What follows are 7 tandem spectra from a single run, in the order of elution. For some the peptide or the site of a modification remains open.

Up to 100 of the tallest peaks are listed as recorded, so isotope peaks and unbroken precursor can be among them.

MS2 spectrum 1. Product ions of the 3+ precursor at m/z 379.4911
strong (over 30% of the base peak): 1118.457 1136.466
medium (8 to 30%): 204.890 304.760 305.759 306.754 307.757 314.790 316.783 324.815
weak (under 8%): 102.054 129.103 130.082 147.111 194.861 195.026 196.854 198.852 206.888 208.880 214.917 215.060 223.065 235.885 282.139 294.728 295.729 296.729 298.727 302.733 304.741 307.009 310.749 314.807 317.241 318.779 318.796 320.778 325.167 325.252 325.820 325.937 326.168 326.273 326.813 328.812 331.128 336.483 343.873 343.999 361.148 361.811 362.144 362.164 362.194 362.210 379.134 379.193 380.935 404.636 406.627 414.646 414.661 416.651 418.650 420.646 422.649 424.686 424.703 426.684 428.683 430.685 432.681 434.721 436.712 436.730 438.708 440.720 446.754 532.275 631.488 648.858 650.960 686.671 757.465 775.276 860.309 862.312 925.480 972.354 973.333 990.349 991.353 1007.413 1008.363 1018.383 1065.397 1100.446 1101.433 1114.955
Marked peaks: nothing assigned
Putative IDs: no confident match

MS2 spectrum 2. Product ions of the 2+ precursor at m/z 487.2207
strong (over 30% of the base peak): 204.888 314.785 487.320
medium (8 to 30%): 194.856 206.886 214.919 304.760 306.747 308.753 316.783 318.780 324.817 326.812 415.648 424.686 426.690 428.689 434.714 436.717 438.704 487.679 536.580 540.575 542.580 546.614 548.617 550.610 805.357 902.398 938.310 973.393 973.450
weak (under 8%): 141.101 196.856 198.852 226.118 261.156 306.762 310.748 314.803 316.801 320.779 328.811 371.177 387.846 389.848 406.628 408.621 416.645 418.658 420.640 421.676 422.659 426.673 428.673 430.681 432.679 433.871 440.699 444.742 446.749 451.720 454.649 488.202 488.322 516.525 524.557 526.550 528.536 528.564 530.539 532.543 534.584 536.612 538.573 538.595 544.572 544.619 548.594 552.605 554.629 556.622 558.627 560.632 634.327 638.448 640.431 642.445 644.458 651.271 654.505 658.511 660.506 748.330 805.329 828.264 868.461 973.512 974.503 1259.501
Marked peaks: 651.271 is y5 | 748.330 is y6 +P | 805.357 is y7 +G | 902.398 is y8 +P | 226.118 is b3 +APG | 141.101 is a2
Putative IDs:
- APGPS(+27.99)TC(+57.02)QK - 25%
- APGPST(+27.99)C(+57.02)QK - 10%
- other - 65%
The peaks do not settle the modification site.

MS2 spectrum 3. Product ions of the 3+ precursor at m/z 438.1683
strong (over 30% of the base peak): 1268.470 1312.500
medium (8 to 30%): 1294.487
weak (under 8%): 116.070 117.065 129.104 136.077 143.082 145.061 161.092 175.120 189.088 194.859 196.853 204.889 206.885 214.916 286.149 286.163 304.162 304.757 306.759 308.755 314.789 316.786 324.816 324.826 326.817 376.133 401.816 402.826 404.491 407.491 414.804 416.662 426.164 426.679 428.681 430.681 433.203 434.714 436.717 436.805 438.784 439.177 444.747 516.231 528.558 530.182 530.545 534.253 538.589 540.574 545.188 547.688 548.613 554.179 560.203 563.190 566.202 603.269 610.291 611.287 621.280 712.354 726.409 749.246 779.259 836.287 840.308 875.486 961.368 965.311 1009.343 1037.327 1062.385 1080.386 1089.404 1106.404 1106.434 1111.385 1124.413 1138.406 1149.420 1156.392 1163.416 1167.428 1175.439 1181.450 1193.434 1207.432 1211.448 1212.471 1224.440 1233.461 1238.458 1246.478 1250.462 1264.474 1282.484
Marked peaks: 175.120 is y1 +R | 304.162 is y2 +E | 961.368 is y8 | 1124.413 is y9 +Y | 1211.448 is y10 +S | 189.088 is b2 +TS | 1009.343 is b9 | 1138.406 is b10 +E | 286.149 is y2-H2O | 554.179 is y4-H2O | 1106.404 is y9-H2O | 1193.434 is y10-H2O | 161.092 is a2 | 1312.500 is precursor | 136.077 is Y immonium
Putative IDs:
- TSYQSSSTEER with a calcium ion in place of two protons (+37.947 Da); the site is not settled - 40%
- other - 60%

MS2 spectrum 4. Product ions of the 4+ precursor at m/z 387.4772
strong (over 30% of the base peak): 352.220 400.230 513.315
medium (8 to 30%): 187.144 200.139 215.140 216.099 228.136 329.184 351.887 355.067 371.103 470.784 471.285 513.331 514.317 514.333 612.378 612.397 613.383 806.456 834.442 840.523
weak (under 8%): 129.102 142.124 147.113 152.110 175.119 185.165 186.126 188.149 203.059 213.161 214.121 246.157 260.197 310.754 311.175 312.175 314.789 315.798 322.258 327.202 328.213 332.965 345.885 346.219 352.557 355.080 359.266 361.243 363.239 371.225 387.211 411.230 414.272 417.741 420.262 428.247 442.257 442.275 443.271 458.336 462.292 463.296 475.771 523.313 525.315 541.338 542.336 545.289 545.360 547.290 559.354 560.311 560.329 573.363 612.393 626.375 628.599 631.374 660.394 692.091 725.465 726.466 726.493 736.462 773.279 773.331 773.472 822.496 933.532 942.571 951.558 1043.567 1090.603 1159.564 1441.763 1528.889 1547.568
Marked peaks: nothing assigned
Putative IDs: unidentified

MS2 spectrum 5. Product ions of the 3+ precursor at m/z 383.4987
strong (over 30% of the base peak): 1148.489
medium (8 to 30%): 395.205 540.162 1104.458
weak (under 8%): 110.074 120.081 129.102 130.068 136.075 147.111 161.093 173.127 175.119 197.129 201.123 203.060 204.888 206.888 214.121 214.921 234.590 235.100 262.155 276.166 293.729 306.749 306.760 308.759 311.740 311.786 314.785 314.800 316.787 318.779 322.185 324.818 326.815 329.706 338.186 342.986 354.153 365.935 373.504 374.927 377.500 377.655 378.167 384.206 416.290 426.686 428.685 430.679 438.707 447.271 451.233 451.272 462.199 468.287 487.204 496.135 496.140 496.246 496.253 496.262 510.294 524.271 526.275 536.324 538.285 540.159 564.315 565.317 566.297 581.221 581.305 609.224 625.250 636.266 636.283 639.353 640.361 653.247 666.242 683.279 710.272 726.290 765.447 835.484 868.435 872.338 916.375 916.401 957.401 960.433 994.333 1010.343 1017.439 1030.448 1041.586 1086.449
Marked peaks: 175.119 is y1 +R | 338.186 is y2 +Y | 395.205 is y3 +G | 496.246 is y4 +T | 540.162 is b5 | 653.247 is b6 +I | 161.093 is a2 | 625.250 is a6 | 377.500 is precursor-H2O(3+) | 1148.489 is precursor | 136.075 is Y immonium
Putative IDs:
- STTPDITGYR, carrying a calcium ion in place of two protons (+37.947 Da) at an undetermined site - 40%
- other - 60%

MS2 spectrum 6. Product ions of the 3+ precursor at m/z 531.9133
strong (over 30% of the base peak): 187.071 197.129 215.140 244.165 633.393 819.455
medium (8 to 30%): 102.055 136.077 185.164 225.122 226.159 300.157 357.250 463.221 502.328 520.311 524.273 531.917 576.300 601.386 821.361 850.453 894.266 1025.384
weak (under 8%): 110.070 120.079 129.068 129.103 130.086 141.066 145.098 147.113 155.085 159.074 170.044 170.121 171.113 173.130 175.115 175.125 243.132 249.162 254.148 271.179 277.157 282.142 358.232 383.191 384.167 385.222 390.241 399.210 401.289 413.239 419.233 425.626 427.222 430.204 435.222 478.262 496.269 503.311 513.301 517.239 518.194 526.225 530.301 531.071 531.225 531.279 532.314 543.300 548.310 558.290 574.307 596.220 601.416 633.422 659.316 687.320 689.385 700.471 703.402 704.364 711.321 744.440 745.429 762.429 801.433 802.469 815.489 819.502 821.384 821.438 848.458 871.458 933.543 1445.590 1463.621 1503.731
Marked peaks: nothing assigned
Putative IDs: no peptide assigned

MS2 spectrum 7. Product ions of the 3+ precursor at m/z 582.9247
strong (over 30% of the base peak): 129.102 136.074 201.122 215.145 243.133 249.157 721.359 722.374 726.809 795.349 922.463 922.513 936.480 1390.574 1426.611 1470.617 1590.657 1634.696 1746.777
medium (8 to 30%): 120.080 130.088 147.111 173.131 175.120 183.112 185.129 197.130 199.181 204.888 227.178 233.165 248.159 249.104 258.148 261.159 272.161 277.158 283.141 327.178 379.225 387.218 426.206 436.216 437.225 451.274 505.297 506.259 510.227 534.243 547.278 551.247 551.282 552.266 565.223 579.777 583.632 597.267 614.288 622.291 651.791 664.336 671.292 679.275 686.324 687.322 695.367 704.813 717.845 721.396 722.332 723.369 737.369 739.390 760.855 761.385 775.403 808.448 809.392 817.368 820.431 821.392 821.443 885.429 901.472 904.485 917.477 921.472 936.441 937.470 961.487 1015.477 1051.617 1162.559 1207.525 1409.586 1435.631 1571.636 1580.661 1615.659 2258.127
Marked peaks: nothing assigned
Putative IDs: no reliable match

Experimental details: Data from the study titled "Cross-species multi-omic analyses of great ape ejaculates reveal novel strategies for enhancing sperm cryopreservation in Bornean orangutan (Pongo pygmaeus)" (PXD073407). Organisms in this study: Pan troglodytes and Pongo pygmaeus. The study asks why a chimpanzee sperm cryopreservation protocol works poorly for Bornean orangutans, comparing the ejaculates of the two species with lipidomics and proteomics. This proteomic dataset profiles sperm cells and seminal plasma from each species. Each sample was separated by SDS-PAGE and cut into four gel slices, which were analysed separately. Sample details: material: sperm cells. Proteins were cut into peptides with trypsin. Acquisition instrument: Orbitrap Fusion.